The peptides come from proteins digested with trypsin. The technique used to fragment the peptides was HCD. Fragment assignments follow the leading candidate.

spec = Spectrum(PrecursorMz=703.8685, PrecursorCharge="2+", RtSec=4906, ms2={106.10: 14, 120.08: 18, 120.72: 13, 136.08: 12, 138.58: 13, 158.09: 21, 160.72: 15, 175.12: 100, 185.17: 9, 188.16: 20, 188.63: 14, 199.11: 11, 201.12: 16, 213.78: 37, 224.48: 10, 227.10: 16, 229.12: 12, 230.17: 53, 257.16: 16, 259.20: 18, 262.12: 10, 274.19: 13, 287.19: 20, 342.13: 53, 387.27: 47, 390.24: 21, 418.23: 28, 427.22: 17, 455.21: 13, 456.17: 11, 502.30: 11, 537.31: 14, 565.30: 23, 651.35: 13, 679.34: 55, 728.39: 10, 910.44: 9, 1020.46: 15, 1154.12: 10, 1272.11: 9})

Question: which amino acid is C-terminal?
Arginine, written R.

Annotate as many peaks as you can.
y1 175.12 | y2 274.19 | y3 387.27 | y4 502.30 | y6 728.39 | b1 287.19 | b2 418.23 | b3 565.30 | b4 679.34 | b7 1020.46 | y1-NH3 158.09 | y2-NH3 257.16 | a1 259.20 | a2 390.24 | a3 537.31 | a4 651.35 | internal PE-CO 199.11 | internal DL-CO 201.12 | internal PE 227.10 | internal DL 229.12 | internal FN 262.12 | internal PED 342.13 | internal PEDL 455.21 | internal NPED 456.17 | imm. F 120.08 | cleaved tag 230.17

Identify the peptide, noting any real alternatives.
#1 (tmt)-GMFNPEDLVR - very strong, 99%